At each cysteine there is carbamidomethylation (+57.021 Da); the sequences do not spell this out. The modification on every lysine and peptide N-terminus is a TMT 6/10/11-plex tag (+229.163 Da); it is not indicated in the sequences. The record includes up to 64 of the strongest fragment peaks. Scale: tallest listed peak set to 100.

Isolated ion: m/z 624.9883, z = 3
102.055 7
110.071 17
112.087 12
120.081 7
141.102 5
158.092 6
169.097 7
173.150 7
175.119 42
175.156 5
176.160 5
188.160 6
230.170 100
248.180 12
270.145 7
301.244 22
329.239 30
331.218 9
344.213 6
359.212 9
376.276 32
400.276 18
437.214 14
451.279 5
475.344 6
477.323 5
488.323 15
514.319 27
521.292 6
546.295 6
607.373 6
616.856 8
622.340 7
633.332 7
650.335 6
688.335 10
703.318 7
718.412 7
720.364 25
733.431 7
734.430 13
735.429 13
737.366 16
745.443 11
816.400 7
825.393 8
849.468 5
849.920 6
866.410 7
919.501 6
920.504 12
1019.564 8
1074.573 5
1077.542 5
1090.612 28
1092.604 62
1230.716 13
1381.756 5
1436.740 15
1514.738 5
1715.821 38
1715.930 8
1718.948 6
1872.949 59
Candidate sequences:
1. EYQAKENDFDR, probability 0.90
Modifications: only the fixed ones | Theoretical neutral mass: 1871.9419 Da | Intensity explained: 34% | Backbone bonds with an ion: 4 of 10 | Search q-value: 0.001 | Taxon: Homo sapiens | Measured neutral mass: 1871.943 Da
Ions assigned: Imm-E (102.055); Imm-R-NH3 (112.087); Imm-F (120.081); y1-NH3 (158.092); y1 (175.119); whole tag (230.170); a1 (331.218); b1 (359.212); y3 (437.214); a3 (622.340); b3 (650.335); b10++ (849.920); b8 (1436.740); y10 (1514.738); precursor (1872.949)

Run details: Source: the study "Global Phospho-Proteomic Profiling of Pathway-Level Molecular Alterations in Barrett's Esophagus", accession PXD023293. The sample was sourced from Homo sapiens. Enzymatic digestion was performed using trypsin. Run on Q Exactive HF-X. Where isotope peaks gave a fragment's charge, it was converted to its singly charged m/z.